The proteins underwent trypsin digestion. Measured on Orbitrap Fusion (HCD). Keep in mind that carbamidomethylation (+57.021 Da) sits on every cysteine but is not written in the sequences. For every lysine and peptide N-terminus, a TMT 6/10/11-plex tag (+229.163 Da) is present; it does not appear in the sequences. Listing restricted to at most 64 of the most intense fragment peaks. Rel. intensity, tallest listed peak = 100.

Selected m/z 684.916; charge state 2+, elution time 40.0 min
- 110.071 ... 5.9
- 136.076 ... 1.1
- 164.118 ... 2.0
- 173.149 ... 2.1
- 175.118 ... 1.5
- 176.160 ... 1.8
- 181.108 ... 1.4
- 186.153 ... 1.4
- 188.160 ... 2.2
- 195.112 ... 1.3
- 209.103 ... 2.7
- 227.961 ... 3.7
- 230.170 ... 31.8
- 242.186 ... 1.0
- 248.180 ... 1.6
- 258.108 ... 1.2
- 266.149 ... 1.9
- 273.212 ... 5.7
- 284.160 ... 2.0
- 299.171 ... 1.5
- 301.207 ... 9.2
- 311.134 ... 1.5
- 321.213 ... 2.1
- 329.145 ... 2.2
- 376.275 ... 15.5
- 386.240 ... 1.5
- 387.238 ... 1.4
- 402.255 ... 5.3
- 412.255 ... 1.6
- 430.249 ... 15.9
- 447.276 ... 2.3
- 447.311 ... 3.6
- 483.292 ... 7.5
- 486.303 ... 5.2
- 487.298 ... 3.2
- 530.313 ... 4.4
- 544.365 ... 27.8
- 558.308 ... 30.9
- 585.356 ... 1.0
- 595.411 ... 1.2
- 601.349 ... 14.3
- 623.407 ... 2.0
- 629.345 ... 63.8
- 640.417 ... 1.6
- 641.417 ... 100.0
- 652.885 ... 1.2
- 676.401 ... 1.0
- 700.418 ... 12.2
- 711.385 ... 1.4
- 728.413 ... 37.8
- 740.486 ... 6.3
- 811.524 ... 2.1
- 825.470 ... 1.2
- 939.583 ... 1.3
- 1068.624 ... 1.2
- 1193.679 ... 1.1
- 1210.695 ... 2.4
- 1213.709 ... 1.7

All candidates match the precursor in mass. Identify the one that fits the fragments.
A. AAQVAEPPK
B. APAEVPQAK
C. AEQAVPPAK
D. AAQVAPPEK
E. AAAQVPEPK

The answer is C. Matched b and y fragment ions: 3 for A, 4 for B, 15 for C, 3 for D and 3 for E.

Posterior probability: 0.99
Ion assignments: 195.112: int. PP, 230.170: whole tag, 258.108: int. EQ, 266.149: int. PPA, 273.212: a1, 299.171: int. QAV, 301.207: b1, 311.134: int. EQA-H2O, 321.213: y4²⁺, 329.145: int. EQA, 376.275: y1, 402.255: a2, 430.249: b2, 447.311: y2, 530.313: a3, 544.365: y3, 558.308: b3, 601.349: a4, 623.407: y4-H2O, 629.345: b4, 641.417: y4, 676.401: p-NH3²⁺, 700.418: a5, 711.385: b5-NH3, 728.413: b5, 740.486: y5, 811.524: y6, 825.470: b6, 939.583: y7, 1068.624: y8